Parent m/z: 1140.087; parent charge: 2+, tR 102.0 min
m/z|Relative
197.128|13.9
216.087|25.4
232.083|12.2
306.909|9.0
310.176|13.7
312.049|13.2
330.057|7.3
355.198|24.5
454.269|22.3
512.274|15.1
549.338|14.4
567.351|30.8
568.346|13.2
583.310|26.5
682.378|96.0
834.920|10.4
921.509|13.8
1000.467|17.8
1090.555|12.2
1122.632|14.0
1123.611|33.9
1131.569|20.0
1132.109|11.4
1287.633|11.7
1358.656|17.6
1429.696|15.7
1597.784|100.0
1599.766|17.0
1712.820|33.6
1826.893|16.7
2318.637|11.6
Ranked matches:
  VPEKLDPAAASSITC[Carbamidomethyl]AGVTTYK (0.99)
Molecular formula: C99H163N25O34S | Theoretical neutral mass: 2278.1515 Da | Bond coverage: 12 of 21 | Protein: Alcohol dehydrogenase (adh, Q99W07) | Organism: Staphylococcus aureus | Neutral mass: 2278.159 Da | Residues whose order the peaks leave open: E3-K4, P7-A8, S11-I13, T14-G17, Y21-K22
Identified fragments:
310.176,y2 +YK
512.274,y4 +TT
1000.467,y9
1287.633,y12 +SSI
1358.656,y13 +A
1429.696,y14 +A
1597.784,y16 +PA
1712.820,y17 +D
1090.555,y21++
197.128,b2 +VP
454.269,b4 +EK
567.351,b5 +L
682.378,b6 +D
921.509,b9 +PAA
834.920,b17++
549.338,b5-H2O
1131.569,p-NH3++
355.198,int. PEK
583.310,int. PEKLD

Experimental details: The biological source of the sample is Staphylococcus aureus. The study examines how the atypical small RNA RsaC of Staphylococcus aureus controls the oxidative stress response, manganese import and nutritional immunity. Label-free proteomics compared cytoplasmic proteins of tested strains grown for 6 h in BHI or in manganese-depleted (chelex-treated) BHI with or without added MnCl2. Sample conditions: material: cytoplasmic proteins; method: label-free nanoLC-MS/MS. Proteolysis was carried out with trypsin.